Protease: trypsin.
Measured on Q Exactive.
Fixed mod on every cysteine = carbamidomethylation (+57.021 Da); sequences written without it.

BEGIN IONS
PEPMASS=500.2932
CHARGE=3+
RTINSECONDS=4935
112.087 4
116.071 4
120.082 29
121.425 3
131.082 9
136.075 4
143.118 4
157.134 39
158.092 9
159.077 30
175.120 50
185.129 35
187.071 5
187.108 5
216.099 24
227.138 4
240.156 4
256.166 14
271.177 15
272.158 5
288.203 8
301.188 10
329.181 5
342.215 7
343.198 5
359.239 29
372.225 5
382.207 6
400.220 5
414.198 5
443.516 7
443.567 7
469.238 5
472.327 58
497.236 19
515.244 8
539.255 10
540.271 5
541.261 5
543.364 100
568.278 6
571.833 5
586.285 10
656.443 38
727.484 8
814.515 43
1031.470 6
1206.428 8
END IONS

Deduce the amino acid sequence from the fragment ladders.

The precursor, m/z 500.2932 with charge state 3+, has neutral mass 1497.858 Da.

y-ion series, C-terminus onward, starting at 19.018 (water plus a proton):
y1 175.120: +156.102 = R
y2 288.203: +113.083 = L/I
y3 359.239: +71.036 = A
y4 472.327: +113.088 = L/I
y5 543.364: +71.037 = A
y6 656.443: +113.079 = L/I
y7 727.484: +71.041 = A
y8 814.515: +87.031 = S
Last y ion to whole peptide (MH+): 684.35 = a gap, left open

b series, N-terminal end first, starting from the mass of a proton (1.007):
b2 159.077: +158.070 = tentatively A + S, or G + T, order unknown
b3 216.099: +57.022 = G
b4 329.181: +113.082 = L/I
b5 400.220: +71.039 = A
b6 515.244: +115.024 = D
b7 586.285: +71.041 = A

b 586.285 plus y 814.515 differs from the neutral mass plus two protons by 99.07 = V

These steps get as far as [158.070]GLADAVSALALALR, leaving the gaps open. Mass does not tell L from I, so L stands for either.

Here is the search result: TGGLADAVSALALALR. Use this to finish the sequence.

- TG: calculated 158.069, observed 158.070
The peptide's calculated mass is 1497.851 Da.

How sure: confident
Annotation: y1 +R (175.120); y2 +L (288.203); y3 +A (359.239); y4 +L (472.327); y5 +A (543.364); y6 +L (656.443); y7 +A (727.484); y8 +S (814.515); b2 +TG (159.077); b3 +G (216.099); b4 +L (329.181); b5 +A (400.220); b6 +D (515.244); b7 +A (586.285); y1-NH3 (158.092); y2-NH3 (271.177); y3-NH3 (342.215); b5-H2O (382.207); b6-H2O (497.236); b7-H2O (568.278); a2 (131.082); a4 (301.188); a5 (372.225); internal-LA-CO (157.134); internal-LA (185.129); internal-AD (187.071); internal-VS (187.108); internal-ALA (256.166); internal-SALA (343.198); imm. R-NH3 (112.087)